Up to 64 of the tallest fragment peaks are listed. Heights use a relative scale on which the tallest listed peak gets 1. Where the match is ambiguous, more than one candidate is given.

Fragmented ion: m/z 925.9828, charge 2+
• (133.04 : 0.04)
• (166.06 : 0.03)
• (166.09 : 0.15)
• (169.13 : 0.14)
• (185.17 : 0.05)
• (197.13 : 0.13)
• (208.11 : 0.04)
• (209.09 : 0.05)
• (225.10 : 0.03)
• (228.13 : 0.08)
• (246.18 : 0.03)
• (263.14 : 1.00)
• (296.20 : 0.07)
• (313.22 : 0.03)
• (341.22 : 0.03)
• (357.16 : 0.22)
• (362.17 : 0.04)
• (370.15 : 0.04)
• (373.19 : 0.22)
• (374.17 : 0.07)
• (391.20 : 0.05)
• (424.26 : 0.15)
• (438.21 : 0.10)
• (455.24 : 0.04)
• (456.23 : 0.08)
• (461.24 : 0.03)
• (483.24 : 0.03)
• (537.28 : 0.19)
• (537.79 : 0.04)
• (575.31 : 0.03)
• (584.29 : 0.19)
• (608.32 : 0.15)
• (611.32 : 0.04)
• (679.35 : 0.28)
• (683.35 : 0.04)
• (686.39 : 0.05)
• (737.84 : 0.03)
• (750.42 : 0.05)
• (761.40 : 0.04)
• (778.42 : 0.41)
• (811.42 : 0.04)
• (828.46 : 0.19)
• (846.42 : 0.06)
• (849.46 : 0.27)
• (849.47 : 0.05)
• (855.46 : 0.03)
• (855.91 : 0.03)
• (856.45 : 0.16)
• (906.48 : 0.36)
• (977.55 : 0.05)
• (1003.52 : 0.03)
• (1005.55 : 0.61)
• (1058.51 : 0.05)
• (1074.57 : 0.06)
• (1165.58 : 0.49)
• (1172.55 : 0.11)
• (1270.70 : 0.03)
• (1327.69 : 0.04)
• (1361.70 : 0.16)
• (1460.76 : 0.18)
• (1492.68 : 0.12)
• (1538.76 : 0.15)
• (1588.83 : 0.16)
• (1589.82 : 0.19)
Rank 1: HSNVVAAVAGVC[Carbamidomethyl]PVVQPF, probability 99%
Calculated mass: 1849.9509 Da | Mass error: +0.1 ppm | Intensity explained: 76% | Bonds covered: 14 of 17 | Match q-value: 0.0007 | Protein match: AMP-dependent synthetase/ligase domain-containing protein (SMACR_01764, A0A8S9A0U6) | Measured neutral mass: 1849.951 Da | Peptide ends: one end was not made by the enzyme
Ions assigned:
• (133.04 : 0.04) "imm C(cam)"
• (166.06 : 0.03) "n/a"
• (166.09 : 0.15) "y1"
• (169.13 : 0.14) "internal PV-CO"
• (185.17 : 0.05) "n/a"
• (197.13 : 0.13) "internal PV"
• (208.11 : 0.04) "n/a"
• (209.09 : 0.05) "n/a"
• (225.10 : 0.03) "b2"
• (228.13 : 0.08) "internal VQ"
• (246.18 : 0.03) "n/a"
• (263.14 : 1.00) "y2"
• (296.20 : 0.07) "internal PVV"
• (313.22 : 0.03) "n/a"
• (341.22 : 0.03) "internal VVAA"
• (357.16 : 0.22) "internal VC[Carbamidomethyl]P"
• (362.17 : 0.04) "n/a"
• (370.15 : 0.04) "n/a"
• (373.19 : 0.22) "y3-H2O"
• (374.17 : 0.07) "y3-NH3"
• (391.20 : 0.05) "y3"
• (424.26 : 0.15) "internal PVVQ"
• (438.21 : 0.10) "b4"
• (455.24 : 0.04) "n/a"
• (456.23 : 0.08) "internal VC[Carbamidomethyl]PV"
• (461.24 : 0.03) "n/a"
• (483.24 : 0.03) "n/a"
• (537.28 : 0.19) "b5"
• (537.79 : 0.04) "n/a"
• (575.31 : 0.03) "n/a"
• (584.29 : 0.19) "n/a"
• (608.32 : 0.15) "b6"
• (611.32 : 0.04) "n/a"
• (679.35 : 0.28) "b7"
• (683.35 : 0.04) "n/a"
• (686.39 : 0.05) "y6"
• (737.84 : 0.03) "n/a"
• (750.42 : 0.05) "n/a"
• (761.40 : 0.04) "b8-NH3"
• (778.42 : 0.41) "b8"
• (811.42 : 0.04) "n/a"
• (828.46 : 0.19) "n/a"
• (846.42 : 0.06) "y7"
• (849.46 : 0.27) "b9"
• (849.47 : 0.05) "n/a"
• (855.46 : 0.03) "n/a"
• (855.91 : 0.03) "n/a"
• (856.45 : 0.16) "n/a"
• (906.48 : 0.36) "b10"
• (977.55 : 0.05) "a11"
• (1003.52 : 0.03) "n/a"
• (1005.55 : 0.61) "b11"
• (1058.51 : 0.05) "n/a"
• (1074.57 : 0.06) "n/a"
• (1165.58 : 0.49) "b12"
• (1172.55 : 0.11) "n/a"
• (1270.70 : 0.03) "n/a"
• (1327.69 : 0.04) "n/a"
• (1361.70 : 0.16) "b14"
• (1460.76 : 0.18) "b15"
• (1492.68 : 0.12) "n/a"
• (1538.76 : 0.15) "n/a"
• (1588.83 : 0.16) "b16"
• (1589.82 : 0.19) "b16 isotope"

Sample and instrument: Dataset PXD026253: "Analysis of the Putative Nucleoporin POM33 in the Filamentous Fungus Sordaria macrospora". Sample origin: Sordaria macrospora. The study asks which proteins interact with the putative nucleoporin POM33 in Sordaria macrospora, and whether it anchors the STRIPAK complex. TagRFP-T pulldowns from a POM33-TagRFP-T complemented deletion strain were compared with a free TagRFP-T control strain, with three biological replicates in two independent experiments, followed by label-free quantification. Experimental condition: material: mycelium; medium: biomalt maize medium (BMM), liquid; time: 3 days growth; extract: anti-TagRFP-T pulldown, in-gel tryptic digest. Cleaved with trypsin. The data come from Q Exactive HF. These are deconvoluted peaks, so an ion of higher charge, the precursor included, can appear at its 1+ m/z.